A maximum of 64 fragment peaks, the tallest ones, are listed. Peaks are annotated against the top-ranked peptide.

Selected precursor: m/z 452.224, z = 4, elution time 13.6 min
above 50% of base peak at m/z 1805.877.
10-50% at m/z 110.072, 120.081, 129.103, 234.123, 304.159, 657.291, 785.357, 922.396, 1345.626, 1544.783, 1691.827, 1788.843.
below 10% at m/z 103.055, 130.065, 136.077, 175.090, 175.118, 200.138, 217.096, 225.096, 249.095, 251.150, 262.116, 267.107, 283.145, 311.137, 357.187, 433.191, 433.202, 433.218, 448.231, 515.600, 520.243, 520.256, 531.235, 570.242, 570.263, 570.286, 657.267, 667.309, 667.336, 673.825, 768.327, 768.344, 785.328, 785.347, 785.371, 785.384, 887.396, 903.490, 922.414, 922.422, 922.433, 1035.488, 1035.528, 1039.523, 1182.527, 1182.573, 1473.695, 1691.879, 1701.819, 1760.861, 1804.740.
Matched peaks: 175.12 y1 +R, 304.16 y2 +E, 433.20 y3 +E, 570.26 y4 +H, 657.29 y5 +S, 785.36 y6 +Q, 922.41 y7 +H, 1035.49 y8 +L, 1182.57 y9 +F, 1345.63 y10 +Y, 1473.70 y11 +K, 1544.78 y12 +A, 515.60 y12(3+), 1691.83 y13 +F, 262.12 b2 +NF, 768.33 y6-NH3, 234.12 a2, 1805.88 precursor, 110.07 H immonium, 120.08 F immonium, 136.08 Y immonium
Leading candidate: NFAKYFLHQSHEER (prob. 99%)
Modified residues: none; Molecular formula: C82H116N24O23; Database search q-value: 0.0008; Protein: Ferritin heavy chain (FTH1, P02794); Protein's organism: Homo sapiens

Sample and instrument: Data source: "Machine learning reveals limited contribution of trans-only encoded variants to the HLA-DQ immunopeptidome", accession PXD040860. Organism(s): Homo sapiens. Sample details: run type: fraction series; strain: IHW09100; material: HLA-homozygous B lymphoblastoid cells; medium: RPMI with 15% fetal bovine serum and sodium pyruvate; extract: HLA-DQ-bound peptides (SPVL3 antibody affinity eluate); fraction: RP-HPLC fraction 21. No digest: the peptides were measured without adding a protease. Recorded on TripleTOF 5600.